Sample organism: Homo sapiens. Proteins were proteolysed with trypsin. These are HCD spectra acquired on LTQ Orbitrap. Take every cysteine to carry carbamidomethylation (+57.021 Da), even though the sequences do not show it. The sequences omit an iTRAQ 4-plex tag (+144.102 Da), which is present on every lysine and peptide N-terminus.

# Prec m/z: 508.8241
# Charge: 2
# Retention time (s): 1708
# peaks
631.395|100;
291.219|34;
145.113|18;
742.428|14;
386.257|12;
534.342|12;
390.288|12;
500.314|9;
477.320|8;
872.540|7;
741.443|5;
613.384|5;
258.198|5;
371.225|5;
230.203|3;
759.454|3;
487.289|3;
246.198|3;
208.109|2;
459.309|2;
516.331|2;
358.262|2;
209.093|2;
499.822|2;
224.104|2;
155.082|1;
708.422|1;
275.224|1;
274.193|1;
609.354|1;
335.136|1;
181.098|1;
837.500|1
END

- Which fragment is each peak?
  {"631.395": "y5", "291.219": "y1", "742.428": "y6-17", "386.257": "b2", "534.342": "y4", "390.288": "y2", "500.314": "p-17^2+", "477.320": "y3", "741.443": "y6-18", "613.384": "y5-18", "258.198": "b1", "371.225": "y6-18^2+", "230.203": "a1", "759.454": "y6", "459.309": "y3-18", "516.331": "y4-18", "358.262": "a2", "499.822": "p-18^2+", "155.082": "PG internal", "708.422": "b6-18", "274.193": "y1-17", "609.354": "b5-18"}

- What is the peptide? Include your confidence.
  LQPGSVK
Confidence: 90%
Could also be: -